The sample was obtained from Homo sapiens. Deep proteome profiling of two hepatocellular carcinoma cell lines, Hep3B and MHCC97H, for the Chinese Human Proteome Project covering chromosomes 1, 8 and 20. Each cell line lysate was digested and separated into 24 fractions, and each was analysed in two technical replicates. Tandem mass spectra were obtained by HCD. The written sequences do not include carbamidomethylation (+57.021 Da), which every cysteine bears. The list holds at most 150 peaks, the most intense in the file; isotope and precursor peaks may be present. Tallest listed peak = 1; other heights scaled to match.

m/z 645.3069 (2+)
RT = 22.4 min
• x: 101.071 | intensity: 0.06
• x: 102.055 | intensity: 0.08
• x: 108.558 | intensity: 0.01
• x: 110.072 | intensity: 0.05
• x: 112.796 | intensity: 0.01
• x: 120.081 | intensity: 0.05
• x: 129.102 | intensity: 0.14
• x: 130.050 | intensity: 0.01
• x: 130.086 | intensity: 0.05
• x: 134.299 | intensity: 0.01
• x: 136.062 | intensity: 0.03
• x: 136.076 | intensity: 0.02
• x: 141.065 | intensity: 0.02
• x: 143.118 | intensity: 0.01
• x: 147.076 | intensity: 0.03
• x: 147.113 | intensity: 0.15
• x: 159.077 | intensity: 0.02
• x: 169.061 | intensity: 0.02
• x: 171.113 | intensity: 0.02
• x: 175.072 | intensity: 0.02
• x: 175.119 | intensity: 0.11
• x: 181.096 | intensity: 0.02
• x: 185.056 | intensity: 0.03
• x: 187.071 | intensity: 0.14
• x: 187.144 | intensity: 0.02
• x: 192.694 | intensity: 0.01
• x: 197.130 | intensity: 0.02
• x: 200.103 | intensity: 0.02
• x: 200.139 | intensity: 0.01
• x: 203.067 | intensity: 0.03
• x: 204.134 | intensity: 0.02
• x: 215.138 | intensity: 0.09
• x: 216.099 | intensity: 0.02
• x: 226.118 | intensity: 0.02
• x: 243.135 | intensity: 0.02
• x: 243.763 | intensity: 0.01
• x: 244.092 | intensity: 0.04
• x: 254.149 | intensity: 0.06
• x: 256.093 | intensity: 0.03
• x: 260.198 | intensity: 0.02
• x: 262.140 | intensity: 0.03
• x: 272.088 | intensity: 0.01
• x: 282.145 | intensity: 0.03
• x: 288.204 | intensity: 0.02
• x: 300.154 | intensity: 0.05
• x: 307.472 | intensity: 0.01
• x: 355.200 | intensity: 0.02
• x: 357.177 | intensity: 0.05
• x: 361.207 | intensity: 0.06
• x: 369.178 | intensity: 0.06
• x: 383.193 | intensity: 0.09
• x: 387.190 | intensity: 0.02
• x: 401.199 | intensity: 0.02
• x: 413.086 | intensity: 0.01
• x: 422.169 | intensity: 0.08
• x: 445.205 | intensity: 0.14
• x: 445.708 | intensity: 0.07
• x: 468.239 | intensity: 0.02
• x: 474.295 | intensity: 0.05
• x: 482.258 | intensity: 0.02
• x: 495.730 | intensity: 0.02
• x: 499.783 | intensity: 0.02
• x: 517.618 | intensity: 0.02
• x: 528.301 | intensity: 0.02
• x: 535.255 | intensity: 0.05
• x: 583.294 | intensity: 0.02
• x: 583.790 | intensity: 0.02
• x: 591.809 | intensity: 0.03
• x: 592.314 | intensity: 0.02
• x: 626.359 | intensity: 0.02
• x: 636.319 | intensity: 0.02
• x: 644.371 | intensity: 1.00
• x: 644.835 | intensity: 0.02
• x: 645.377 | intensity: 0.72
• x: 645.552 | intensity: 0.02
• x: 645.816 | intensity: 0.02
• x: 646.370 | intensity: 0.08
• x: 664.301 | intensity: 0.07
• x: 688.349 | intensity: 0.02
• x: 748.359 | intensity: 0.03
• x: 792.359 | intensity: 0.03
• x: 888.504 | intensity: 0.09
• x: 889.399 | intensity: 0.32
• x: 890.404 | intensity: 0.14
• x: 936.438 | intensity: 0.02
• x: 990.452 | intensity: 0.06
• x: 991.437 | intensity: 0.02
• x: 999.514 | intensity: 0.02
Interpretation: EGLTPQEICDK - 0.99
Modified residues: only the fixed ones
Theoretical neutral mass: 1288.5969 Da
Mass error: +1.8 ppm
Protein match: Methionine--tRNA ligase, cytoplasmic (MARS1, P56192)
Position in protein: 325-335
Protein's organism: Homo sapiens
Assignments: {"147.113": "y1", "262.140": "y2", "422.169": "y3", "535.255": "y4", "664.301": "y5", "792.359": "y6", "889.399": "y7", "445.205": "y7++", "990.452": "y8", "495.730": "y8++", "187.071": "b2", "300.154": "b3", "401.199": "b4", "129.102": "y1-H2O", "130.086": "y1-NH3", "169.061": "b2-H2O", "282.145": "b3-H2O", "383.193": "b4-H2O", "102.055": "a1", "159.077": "a2", "143.118": "internal GL-CO", "171.113": "internal GL", "187.144": "internal LT-CO", "197.130": "internal LT-H2O", "215.138": "internal LT", "226.118": "internal PQ", "243.135": "internal EI", "101.071": "imm Q", "445.708": "y7++ isotope", "890.404": "y7 isotope"}